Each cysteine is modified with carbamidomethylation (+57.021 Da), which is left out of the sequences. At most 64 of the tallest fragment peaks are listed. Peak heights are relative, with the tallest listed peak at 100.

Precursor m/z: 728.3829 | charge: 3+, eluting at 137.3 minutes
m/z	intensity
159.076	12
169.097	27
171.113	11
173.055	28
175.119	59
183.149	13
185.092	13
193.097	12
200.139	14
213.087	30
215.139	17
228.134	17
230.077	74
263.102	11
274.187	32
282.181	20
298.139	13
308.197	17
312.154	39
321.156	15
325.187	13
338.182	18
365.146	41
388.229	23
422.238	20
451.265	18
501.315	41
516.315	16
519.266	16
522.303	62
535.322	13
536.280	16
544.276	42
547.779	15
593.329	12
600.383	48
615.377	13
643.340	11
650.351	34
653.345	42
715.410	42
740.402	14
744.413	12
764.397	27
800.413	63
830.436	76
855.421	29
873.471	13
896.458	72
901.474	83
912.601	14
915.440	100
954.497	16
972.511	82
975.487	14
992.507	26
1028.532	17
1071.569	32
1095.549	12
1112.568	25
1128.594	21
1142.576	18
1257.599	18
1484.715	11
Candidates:
1. DPVPALFDVTGVAADDVLNVR - very strong, 99%
Modifications: none
Monoisotopic mass: 2182.1270 Da
Precursor error: -0.1 ppm
Share of listed intensity explained: 42%
Cleavages seen: 17 of 20
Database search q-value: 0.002
Taxon: Ruegeria pomeroyi
Termini: one end was not made by the enzyme
Order taken from the database: D1-P2, P4-L6
Annotation:
175.119	y1
185.092	a2
213.087	b2
228.134	internal GVA
274.187	y2
282.181	internal PAL
312.154	b3
388.229	y3
501.315	y4
544.276	internal PALFD
593.329	b6
600.383	y5
715.410	y6
740.402	b7
830.436	y7
855.421	b8
901.474	y8
954.497	b9
972.511	y9
1112.568	b11
1128.594	y11

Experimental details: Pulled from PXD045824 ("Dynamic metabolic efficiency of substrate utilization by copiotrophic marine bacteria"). The study covers Alteromonas macleodii and Ruegeria pomeroyi DSS-3. Sample details: strain: DSS-3; material: cells; medium: acetate. The peptides result from digestion with trypsin. Spectra from Orbitrap Fusion.